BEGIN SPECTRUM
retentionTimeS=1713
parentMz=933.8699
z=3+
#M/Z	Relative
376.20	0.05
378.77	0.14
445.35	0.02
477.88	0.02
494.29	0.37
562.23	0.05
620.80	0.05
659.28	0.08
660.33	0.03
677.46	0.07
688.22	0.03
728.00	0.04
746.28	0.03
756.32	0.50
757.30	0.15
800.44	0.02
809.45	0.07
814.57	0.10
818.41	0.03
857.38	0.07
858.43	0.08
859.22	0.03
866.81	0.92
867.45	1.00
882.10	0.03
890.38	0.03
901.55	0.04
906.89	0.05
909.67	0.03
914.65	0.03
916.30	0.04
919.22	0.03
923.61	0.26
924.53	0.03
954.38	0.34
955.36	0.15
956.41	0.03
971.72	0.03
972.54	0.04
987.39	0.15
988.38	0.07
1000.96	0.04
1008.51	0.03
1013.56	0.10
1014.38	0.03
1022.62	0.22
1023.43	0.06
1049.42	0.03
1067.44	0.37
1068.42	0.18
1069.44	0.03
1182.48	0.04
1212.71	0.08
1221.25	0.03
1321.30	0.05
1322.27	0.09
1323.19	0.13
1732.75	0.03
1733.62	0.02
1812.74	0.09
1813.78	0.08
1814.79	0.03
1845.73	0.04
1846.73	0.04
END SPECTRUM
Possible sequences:
#1 [+229.1629]-EK[+229.1629]RDPGVITYDLPTPPGEK[+229.1629] [99%]
Precursor error: +3.3 ppm; Intensity explained: 71%; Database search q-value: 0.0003; Neutral mass: 2798.588 Da
Marked peaks:
  376.20 y1+
  378.77 y5++
  494.29 b4++
  562.23 y3+
  620.80 b7++
  659.28 y4+
  660.33 y4+ 13C
  677.46 b8++
  728.00 b9++
  756.32 y5+
  757.30 y5+ 13C
  800.44 b10-H2O++
  809.45 b10++
  814.57 y18+++
  857.38 y6+
  858.43 y14++
  867.45 b11++
  906.89 y15++
  923.61 b12++
  954.38 y7+
  955.36 y7+ 13C
  987.39 b4+
  988.38 b4+ 13C
  1013.56 b14-H2O++
  1022.62 b14++
  1049.42 y8-H2O+
  1067.44 y8+
  1068.42 y8+ 13C
  1182.48 y9+
  1221.25 y18++
  1732.75 b11+
  1733.62 b11+ 13C
  1812.74 y15+
  1813.78 y15+ 13C

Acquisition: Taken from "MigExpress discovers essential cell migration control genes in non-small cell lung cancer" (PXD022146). The material is from Homo sapiens. Urea lysis, in-solution tryptic digestion, SepPAK cleanup, TMT10plex labelling, trimodal mixed-mode fractionation into 32 fractions; DDA multi-notch MS3 on Orbitrap Fusion Lumos, 1 h gradient per fraction. Sample conditions: material: cultured cells (cell lysate); medium: RPMI with 10% FBS. The sample was digested using trypsin. Measured on Orbitrap Fusion Lumos (CID). The fragment scans are low resolution (about ±0.5 m/z).